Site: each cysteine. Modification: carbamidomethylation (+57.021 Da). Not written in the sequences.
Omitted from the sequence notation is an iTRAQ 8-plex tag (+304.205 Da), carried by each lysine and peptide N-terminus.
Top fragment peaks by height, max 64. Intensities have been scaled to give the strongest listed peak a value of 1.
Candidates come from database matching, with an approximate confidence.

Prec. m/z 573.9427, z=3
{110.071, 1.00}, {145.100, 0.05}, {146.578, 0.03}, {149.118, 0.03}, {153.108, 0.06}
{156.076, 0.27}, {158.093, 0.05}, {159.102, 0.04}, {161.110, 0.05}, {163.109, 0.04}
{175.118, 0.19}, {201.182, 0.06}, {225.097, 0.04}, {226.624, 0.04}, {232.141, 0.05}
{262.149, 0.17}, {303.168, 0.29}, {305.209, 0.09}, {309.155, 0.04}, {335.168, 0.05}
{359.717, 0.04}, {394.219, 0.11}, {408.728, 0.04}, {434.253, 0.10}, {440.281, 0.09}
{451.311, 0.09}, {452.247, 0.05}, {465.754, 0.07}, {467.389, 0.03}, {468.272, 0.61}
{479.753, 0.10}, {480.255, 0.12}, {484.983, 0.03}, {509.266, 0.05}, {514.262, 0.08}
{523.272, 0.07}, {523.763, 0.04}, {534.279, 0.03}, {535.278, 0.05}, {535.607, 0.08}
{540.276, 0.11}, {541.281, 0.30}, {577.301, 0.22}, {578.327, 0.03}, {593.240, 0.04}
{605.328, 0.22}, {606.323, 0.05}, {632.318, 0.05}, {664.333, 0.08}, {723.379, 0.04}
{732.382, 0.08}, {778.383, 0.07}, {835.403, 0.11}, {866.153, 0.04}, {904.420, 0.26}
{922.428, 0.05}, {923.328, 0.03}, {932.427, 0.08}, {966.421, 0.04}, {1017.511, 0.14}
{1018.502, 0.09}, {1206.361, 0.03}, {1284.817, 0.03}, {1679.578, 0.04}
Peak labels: imm. H 110.071, y1-NH3 158.093, y1 175.118, y2 232.141, b2 2+ 303.168, tag ion 305.209, b3 2+ 359.717, b4-H3PO4 2+ 394.219, a1 440.281, b1 468.272, b6-H3PO4 2+ 479.753, y4 480.255, y10-H3PO4 2+ 509.266, b7-H3PO4 2+ 523.272, prec-H3PO4 3+ 541.281, y5 577.301, b2 605.328, y6 664.333, y7 778.383, y8 835.403, y9-H3PO4 904.420, y10-H3PO4 1017.511
Ranking:
- YHLS(ph)GNSPTFGR | 99%
Molecular formula: C66[13C]7H111N21[15N]O24P
Precursor error: -1.3 ppm
Share of listed intensity explained: 63%
Bond coverage: 10 of 11
Protein: Methyltransferase domain-containing protein (PTTT1_LOCUS3996, A0A8J9X2X1)
Taxon: Phaeodactylum tricornutum
Measured neutral mass: 1718.806 Da
Order not fixed by the main ion series: T9-F10

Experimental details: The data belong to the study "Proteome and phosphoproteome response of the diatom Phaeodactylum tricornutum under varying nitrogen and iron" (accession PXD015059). Origin (species): Phaeodactylum tricornutum. Conditions of this sample: material: cells. The peptides come from proteins digested with trypsin. The instrument used was LTQ Orbitrap Velos.